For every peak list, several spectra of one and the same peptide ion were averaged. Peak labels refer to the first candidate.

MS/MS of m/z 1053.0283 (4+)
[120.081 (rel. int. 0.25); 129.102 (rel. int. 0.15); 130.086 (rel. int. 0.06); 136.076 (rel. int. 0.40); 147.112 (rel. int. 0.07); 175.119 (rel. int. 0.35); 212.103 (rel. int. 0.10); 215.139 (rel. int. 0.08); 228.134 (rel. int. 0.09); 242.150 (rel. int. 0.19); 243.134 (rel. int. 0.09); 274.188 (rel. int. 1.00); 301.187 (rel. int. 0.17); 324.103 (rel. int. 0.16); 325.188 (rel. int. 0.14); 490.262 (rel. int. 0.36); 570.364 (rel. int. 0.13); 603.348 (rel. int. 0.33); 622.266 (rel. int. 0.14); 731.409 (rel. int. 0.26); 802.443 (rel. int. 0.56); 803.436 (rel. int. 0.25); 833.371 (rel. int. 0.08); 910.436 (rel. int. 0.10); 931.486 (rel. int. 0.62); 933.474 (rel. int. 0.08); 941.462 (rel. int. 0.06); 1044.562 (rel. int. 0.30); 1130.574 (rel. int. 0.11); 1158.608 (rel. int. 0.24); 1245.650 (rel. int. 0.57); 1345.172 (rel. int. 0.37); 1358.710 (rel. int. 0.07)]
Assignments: 175.119 (y1 +R), 274.188 (y2 +V), 490.262 (y4 +TD), 603.348 (y5 +I), 731.409 (y6 +Q), 802.443 (y7 +A), 931.486 (y8 +E), 1044.562 (y9 +L), 1158.608 (y10 +N), 1245.650 (y11 +S), 1358.710 (y12 +I), 910.436 (b16-NH3(2+)), 215.139 (int(IT)), 228.134 (int(NL)), 242.150 (int(QL)), 243.134 (int(LE)), 324.103 (int(YC[Carbamidomethyl])), 136.076 (Imm-Y), 803.436 (y7 isotope)
What it could be: {"AALEKSLEDTKNRYC[Carbamidomethyl]GQLQM[Oxidation]IQEQISNLEAQITDVR": "highly likely"}
PTMs: carbamidomethylation on C15 and oxidation on M20; Chemical formula: C176H294N52O63S2; Bonds covered: 11 of 35; From protein: Keratin, type I cytoskeletal 9 (KRT9, P35527); Order not shown by the fragments: A1-Q24, T33-D34

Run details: The sample was sourced from Homo sapiens. For these spectra the fragmentation method was HCD.